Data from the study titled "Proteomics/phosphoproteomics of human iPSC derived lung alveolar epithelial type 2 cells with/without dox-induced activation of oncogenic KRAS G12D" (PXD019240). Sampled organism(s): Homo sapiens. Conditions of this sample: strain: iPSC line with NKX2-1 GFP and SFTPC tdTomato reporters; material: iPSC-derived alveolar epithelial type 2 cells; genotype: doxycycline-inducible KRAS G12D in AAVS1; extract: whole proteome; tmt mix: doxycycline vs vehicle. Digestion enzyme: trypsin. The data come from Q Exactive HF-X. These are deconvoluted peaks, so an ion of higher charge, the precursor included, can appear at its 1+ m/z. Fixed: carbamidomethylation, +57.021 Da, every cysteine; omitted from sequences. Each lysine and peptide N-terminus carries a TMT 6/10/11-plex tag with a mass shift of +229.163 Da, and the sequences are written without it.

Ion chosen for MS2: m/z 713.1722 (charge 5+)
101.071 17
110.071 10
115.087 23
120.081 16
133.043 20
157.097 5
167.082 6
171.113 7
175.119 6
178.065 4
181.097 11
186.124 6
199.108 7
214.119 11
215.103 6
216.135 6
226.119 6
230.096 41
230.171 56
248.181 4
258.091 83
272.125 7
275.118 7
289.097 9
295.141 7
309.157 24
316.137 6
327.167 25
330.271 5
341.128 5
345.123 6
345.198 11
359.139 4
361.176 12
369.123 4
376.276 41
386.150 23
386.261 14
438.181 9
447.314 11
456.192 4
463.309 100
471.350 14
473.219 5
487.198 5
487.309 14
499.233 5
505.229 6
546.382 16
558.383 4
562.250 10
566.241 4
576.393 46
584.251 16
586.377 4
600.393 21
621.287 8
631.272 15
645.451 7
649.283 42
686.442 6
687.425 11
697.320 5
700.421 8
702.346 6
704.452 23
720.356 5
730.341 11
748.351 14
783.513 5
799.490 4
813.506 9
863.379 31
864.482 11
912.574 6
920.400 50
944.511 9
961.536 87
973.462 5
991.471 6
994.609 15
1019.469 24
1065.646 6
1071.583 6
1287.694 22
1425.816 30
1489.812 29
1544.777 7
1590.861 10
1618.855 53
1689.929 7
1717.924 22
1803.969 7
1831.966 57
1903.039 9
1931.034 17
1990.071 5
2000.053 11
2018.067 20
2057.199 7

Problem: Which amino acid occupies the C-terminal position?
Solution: K, lysine.

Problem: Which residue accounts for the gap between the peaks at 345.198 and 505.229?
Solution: Subtraction gives 160.031, which matches the residue mass of cysteine (C) with carbamidomethylation (160.031).

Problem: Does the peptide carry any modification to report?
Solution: No, none.

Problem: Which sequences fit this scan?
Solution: {"DCGSVDGVIKEVNVSPCPTQPCQLSK": "99%"}

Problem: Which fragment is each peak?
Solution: immonium Q 101.071; immonium C(cam) 133.043; internal-GV 157.097; internal-PT-CO 171.113; internal-PT-H2O 181.097; internal-VN-CO 186.124; internal-PT 199.108; internal-VN 214.119; internal-VD 215.103; internal-QP 226.119; internal-PC-CO 230.096; whole tag 230.171; internal-PC 258.091; internal-VDG 272.125; internal-CQ 289.097; internal-PTQ-H2O 309.157; internal-PTQ 327.167; internal-CPT-H2O 341.128; internal-SPC 345.123; b1 345.198; internal-CPT 359.139; y1 376.276; internal-QPC 386.150; internal-PCPT 456.192; y2 463.309; internal-IK 471.350; internal-CPTQ 487.198; internal-KE 487.309; internal-PCQL 499.233; b2 505.229; y3-H2O 558.383; b3 562.250; y3 576.393; internal-PCPTQ 584.251; internal-KEV 586.377; internal-IKE 600.393; a4 621.287; b4-H2O 631.272; b4 649.283; y4-H2O 686.442; y4-NH3 687.425; internal-KEVN 700.421; y4 704.452; a5 720.356; b5-H2O 730.341; b5 748.351; b6 863.379; y5 864.482; b7 920.400; y6-NH3 944.511; y6 961.536; a8 991.471; b8 1019.469; y7-H2O 1071.583; y9 1287.694; b10 1489.812; y11 1544.777; a11 1590.861; b11 1618.855; a12 1689.929; b12 1717.924; a13 1803.969; b13 1831.966; a14 1903.039; b14 1931.034; a15 1990.071; b15-H2O 2000.053; b15 2018.067